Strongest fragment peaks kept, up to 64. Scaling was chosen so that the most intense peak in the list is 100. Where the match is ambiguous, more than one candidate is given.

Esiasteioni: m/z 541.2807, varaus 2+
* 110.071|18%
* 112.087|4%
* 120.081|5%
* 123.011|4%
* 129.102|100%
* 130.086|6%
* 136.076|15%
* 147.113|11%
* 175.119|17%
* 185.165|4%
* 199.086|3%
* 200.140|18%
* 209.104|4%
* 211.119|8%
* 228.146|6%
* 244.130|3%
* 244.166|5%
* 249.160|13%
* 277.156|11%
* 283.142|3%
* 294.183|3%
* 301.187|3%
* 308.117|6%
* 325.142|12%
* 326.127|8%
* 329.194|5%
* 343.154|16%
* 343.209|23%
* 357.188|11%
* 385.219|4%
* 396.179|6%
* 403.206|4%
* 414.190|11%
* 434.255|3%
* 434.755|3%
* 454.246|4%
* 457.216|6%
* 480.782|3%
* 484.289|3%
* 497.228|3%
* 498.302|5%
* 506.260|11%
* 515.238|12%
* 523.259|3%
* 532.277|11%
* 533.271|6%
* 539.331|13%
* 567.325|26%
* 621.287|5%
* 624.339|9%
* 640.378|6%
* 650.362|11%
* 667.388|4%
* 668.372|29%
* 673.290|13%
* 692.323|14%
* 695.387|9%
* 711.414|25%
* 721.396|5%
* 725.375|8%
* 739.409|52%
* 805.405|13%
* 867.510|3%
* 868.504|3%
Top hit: IYIADGHHR, highly likely, 85%
Species: Dehalobacter restrictus
Peptide ends: one end was not made by the enzyme
Order taken from the database: I1-Y2, G6-H8
Annotated peaks:
110.071 → imm. H
112.087 → imm. R-NH3
136.076 → imm. Y
175.119 → y1
249.160 → a2
277.156 → b2
403.206 → y7^2
506.260 → y4
532.277 → precursor-H2O^2
621.287 → y5
692.323 → y6
805.405 → y7

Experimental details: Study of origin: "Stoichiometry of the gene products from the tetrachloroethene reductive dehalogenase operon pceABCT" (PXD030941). Sampled organism(s): Dehalobacter restrictus. Proteins were subjected to digestion with trypsin. MS2 spectra: HCD, acquired on Orbitrap Exploris 480.